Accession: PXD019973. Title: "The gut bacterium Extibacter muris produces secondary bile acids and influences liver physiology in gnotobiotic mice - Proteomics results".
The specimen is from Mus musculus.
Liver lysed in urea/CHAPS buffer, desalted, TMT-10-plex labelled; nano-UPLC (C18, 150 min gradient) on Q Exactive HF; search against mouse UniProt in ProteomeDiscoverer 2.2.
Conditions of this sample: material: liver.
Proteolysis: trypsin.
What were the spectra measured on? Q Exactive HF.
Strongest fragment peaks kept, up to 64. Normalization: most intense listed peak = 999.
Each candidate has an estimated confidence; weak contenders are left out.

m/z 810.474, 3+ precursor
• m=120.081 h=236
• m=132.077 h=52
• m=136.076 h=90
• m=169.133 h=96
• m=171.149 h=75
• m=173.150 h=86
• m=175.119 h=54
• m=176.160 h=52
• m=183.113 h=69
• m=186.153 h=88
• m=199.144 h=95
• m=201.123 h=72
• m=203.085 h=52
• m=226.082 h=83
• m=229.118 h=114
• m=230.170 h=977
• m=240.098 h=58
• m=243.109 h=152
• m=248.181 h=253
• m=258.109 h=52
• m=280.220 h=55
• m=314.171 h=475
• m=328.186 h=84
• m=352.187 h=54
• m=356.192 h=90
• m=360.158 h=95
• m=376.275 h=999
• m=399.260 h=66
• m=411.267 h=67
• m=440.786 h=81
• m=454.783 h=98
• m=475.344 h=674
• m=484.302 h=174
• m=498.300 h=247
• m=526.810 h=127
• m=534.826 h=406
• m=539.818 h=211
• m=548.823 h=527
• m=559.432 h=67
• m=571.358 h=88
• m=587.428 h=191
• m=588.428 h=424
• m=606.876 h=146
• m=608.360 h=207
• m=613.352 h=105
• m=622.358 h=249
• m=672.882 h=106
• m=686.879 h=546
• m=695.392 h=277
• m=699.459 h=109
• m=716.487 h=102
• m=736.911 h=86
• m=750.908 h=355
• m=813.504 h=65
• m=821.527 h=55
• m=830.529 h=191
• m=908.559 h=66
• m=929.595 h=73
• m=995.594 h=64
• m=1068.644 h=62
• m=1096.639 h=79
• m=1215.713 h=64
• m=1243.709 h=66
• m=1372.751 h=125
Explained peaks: 376.275 (y1), 475.344 (y2), 588.428 (y3), 716.487 (y4), 830.529 (y5), 929.595 (y6), 587.428 (b1), 821.527 (b3), 411.267 (b3^2), 908.559 (b4), 454.783 (b4^2), 995.594 (b5), 498.300 (b5^2), 1096.639 (b6), 548.823 (b6^2), 1243.709 (b7), 622.358 (b7^2), 1372.751 (b8), 686.879 (b8^2), 750.908 (b9^2), 699.459 (y4-17), 813.504 (y5-17), 539.818 (b6-18^2), 613.352 (b7-18^2), 559.432 (a1), 1068.644 (a6), 1215.713 (a7), 240.098 (internal EQ-18), 243.109 (internal NQ), 258.109 (internal EQ), 356.192 (internal NQL), 120.081 (imm. F), 230.170 (tag ion)
Proposed sequence: [TMT6plex]-K[TMT6plex]FSSSTFEQVNQLVK[TMT6plex] (confidence 99%)
PTMs: a TMT 6/10/11-plex tag on the N-terminus, a TMT 6/10/11-plex tag on K1 and a TMT 6/10/11-plex tag on K15; Theoretical neutral mass: 2428.3934 Da; Intensity explained: 66%; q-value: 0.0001; Source protein: Vitamin D-binding protein (Gc, P21614); Protein positions: 51-65; Measured neutral mass: 2428.400 Da; Order not shown by the fragments: F2-S3